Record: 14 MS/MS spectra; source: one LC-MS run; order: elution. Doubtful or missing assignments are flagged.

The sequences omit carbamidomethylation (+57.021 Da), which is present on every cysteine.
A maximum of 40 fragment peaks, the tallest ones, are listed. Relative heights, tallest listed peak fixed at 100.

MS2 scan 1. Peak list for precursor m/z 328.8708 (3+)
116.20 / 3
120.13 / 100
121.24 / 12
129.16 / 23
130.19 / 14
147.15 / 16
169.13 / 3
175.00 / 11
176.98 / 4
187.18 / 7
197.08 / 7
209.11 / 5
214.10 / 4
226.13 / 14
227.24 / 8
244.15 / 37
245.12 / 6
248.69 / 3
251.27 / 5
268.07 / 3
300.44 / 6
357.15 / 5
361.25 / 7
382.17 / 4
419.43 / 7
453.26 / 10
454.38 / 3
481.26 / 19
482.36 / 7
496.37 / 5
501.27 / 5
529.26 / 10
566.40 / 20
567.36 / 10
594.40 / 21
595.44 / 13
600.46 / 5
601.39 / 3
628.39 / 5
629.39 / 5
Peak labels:
147.15: y1 +K
244.15: y2 +P
357.15: y3 +L
419.43: y8 2+
361.25: b3 +FGR
529.26: b5 +PA
628.39: b6 +V
129.16: y1-H2O
226.13: y2-H2O
187.18: b2-H2O
120.13: imm F
Shortlist: {"FGRPAVLPK": "80%"}

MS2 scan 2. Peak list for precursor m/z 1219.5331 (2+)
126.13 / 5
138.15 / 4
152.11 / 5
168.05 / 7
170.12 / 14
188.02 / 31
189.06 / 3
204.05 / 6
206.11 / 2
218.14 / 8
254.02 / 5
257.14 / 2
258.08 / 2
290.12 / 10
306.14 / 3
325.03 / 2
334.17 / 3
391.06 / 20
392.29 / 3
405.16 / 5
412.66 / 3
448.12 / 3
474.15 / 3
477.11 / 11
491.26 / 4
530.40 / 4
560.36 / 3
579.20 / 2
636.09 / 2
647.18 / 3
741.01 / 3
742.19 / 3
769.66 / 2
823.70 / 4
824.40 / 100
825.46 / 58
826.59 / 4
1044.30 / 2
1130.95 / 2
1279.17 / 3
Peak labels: none made
Shortlist: no confident match

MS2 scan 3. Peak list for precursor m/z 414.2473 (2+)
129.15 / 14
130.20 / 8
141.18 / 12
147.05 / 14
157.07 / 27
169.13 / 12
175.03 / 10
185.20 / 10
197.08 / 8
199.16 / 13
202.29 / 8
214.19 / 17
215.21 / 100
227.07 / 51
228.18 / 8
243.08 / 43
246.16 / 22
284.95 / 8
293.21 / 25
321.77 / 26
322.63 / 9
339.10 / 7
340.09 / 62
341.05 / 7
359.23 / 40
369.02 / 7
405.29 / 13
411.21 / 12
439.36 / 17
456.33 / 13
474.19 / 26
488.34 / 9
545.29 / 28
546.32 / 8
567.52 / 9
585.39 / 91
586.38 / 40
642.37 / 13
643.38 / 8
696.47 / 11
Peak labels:
147.05: y1 +K
246.16: y2 +V
359.23: y3 +I
488.34: y4 +E
585.39: y5 +P
293.21: y5 2+
243.08: b2 +IE
340.09: b3 +P
129.15: y1-H2O
215.21: a2
405.29: precursor-H2O 2+
586.38: y5 13C
Shortlist: {"IEPEIVK": "85%"}

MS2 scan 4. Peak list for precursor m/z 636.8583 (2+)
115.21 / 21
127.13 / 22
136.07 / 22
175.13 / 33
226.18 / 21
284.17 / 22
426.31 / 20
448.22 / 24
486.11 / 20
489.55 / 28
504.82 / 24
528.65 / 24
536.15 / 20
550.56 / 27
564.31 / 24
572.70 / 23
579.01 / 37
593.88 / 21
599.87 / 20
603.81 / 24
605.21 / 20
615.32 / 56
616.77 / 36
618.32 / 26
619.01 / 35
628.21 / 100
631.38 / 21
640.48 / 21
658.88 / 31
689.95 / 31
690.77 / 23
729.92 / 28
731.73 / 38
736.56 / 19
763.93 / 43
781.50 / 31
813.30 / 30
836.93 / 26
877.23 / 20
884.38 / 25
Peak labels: none made
Shortlist: no peptide assigned

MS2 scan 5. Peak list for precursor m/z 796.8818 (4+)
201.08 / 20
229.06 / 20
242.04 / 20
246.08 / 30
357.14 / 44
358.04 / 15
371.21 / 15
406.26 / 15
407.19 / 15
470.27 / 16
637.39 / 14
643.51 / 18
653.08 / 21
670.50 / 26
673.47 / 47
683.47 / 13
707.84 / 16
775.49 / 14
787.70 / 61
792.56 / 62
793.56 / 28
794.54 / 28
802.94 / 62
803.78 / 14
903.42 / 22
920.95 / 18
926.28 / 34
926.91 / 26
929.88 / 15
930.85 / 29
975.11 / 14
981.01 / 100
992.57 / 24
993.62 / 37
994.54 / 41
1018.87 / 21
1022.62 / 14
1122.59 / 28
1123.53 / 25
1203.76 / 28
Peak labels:
653.08: y12 2+
929.88: y17 2+
1203.76: y22 2+
926.28: y25 3+ +EIQ
1018.87: y27 3+ +NY
246.08: b2 +MN
920.95: y17-H2O 2+
229.06: b2-NH3
792.56: precursor-H2O 4+
Shortlist: {"MNYEIQPHNAKPASIWNSGGAHYNEISR": "40%"}

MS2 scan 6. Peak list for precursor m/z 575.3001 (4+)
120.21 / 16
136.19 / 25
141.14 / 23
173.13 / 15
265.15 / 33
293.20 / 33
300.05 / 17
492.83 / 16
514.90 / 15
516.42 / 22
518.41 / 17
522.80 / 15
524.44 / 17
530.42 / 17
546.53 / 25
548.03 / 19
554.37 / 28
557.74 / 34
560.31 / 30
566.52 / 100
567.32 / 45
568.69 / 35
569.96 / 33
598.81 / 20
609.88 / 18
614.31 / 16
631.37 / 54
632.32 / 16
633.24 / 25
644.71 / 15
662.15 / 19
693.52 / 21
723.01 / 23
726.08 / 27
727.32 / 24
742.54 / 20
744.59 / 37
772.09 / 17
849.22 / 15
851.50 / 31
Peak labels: none made
Shortlist: none found

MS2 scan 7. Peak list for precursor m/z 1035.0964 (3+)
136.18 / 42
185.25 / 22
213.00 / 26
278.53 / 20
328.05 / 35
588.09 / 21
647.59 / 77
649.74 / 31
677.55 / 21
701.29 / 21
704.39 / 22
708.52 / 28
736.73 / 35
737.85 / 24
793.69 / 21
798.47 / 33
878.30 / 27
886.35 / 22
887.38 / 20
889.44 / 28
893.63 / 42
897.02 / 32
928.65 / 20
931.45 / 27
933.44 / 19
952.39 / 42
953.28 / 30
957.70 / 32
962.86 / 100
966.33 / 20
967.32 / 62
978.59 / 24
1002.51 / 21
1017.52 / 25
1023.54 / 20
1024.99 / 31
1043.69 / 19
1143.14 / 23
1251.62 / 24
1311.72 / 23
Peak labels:
798.47: y6
966.33: y8 +PA
647.59: y11 2+ +PDD
1251.62: b10
897.02: b15-H2O 2+
136.18: imm Y
Shortlist: {"KYCTGDYLSYCGNLDPDDPATDQCFK": "60%"}

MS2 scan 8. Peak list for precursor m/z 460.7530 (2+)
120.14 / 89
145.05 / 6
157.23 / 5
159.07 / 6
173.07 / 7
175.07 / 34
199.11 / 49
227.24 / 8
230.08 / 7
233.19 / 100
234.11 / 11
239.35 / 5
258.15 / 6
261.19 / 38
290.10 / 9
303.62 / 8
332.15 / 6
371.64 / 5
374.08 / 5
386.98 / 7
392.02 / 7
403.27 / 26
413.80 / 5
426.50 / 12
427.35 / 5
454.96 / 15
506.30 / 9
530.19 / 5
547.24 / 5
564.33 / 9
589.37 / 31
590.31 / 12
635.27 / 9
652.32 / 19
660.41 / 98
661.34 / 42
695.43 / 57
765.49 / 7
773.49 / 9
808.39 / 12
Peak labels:
175.07: y1 +R
290.10: y2 +D
403.27: y3 +L
589.37: y4 +W
660.41: y5 +A
773.49: y6 +L
261.19: b2 +FL
332.15: b3 +A
157.23: y1-H2O
233.19: a2
159.07: imm W
590.31: y4 13C
661.34: y5 13C
Shortlist: {"FLAWLDR": "95%"}

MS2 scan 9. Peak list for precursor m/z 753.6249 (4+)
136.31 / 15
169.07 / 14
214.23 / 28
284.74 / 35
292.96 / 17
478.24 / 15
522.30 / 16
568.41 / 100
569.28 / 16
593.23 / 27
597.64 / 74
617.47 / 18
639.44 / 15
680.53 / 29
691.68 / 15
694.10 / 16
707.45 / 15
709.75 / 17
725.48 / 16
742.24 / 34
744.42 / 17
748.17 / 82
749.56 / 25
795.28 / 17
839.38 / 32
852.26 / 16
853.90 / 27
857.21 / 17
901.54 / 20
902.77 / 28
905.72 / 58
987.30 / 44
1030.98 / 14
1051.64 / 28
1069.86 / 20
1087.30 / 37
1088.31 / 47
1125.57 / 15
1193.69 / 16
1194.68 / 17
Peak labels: none made
Shortlist: no peptide assigned

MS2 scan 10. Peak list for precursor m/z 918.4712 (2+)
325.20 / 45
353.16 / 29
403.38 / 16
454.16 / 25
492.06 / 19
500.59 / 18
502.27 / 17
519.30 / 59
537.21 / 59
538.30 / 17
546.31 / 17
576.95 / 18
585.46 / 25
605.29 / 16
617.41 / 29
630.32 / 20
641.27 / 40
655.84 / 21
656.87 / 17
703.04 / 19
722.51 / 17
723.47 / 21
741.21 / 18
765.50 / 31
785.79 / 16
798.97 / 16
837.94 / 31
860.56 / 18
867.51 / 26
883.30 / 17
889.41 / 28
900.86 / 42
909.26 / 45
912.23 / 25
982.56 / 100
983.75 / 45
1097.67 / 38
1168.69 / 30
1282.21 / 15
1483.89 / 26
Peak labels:
617.41: y5
982.56: y8 +PHM
492.06: y8 2+
1097.67: y9 +D
1168.69: y10 +A
641.27: y11 2+ +I
1483.89: y13 +TT
798.97: y14 2+ +I
353.16: b4
454.16: b5 +T
867.51: y7-H2O
537.21: b6-H2O
722.51: b8-NH3
325.20: a4
909.26: precursor-H2O 2+
983.75: y8 13C
Shortlist: {"[-17.0265]-QGAITTIADPHMTELVR": "95%"}

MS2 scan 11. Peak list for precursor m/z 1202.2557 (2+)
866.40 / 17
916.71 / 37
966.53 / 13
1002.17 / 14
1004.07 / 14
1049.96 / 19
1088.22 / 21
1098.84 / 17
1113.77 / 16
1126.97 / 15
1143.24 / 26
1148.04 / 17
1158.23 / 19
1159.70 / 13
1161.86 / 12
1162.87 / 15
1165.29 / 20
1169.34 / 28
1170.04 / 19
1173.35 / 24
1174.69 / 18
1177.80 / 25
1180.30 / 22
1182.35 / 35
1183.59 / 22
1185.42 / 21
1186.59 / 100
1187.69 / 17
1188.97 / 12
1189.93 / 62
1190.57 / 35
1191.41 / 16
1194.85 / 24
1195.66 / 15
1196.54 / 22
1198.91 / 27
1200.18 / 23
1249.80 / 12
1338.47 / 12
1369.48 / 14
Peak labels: none made
Shortlist: no reliable match

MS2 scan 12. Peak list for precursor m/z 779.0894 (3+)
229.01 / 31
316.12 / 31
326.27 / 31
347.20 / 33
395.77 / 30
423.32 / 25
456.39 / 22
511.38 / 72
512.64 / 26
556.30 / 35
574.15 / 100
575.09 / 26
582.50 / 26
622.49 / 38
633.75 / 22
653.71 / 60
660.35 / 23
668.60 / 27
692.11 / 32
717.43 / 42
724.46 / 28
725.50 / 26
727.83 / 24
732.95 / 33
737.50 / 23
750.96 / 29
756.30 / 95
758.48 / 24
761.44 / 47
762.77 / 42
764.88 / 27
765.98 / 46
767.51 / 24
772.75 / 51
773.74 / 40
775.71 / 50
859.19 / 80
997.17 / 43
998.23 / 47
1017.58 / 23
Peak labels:
511.38: y5
582.50: y6 +A
653.71: y7 +A
724.46: y8 +A
574.15: y12 2+
456.39: b10 2+
997.17: b21 2+
Shortlist: {"AISEVLGGALFMPPDLAAAPAPAR": "80%"}

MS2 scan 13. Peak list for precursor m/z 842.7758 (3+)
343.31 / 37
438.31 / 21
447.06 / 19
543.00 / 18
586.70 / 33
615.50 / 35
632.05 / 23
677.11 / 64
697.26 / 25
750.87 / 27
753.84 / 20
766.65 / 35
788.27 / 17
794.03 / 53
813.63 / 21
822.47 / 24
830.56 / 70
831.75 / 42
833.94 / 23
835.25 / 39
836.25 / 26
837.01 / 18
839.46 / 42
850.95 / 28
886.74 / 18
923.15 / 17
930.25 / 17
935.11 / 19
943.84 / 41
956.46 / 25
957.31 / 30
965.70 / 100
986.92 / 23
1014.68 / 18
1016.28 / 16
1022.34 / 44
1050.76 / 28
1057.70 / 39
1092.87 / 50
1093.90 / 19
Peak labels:
343.31: y3 +PAR
930.25: y16 2+
965.70: y17 2+ +A
1022.34: y18 2+ +L
1057.70: y19 2+ +A
957.31: b18 2+
1092.87: b20 2+ or y20 2+
Shortlist: {"DLLAALADHSTFLWSLASRDPAR": "90%"}

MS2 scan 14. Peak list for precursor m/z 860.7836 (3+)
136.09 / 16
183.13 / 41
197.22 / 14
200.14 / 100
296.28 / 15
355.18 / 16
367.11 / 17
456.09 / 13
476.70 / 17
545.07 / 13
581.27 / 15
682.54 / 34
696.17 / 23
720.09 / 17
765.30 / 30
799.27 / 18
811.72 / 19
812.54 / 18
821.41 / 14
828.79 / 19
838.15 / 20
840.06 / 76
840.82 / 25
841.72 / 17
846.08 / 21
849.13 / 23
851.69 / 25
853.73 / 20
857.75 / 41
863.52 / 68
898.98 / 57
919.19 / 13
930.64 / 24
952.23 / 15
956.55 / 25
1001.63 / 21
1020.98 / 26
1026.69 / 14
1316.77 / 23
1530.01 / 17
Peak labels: none made
Shortlist: none found

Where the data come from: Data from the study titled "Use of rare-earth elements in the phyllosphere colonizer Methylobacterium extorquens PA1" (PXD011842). The sample material stems from Methylorubrum extorquens PA1. Sample details: strain: PA1; material: bacterial cells; setting: in planta (Arabidopsis thaliana phyllosphere). Digestion of the proteins employed trypsin. How were the spectra acquired? On Orbitrap Fusion, using HCD. Expect fragment mass errors of up to 0.5 m/z.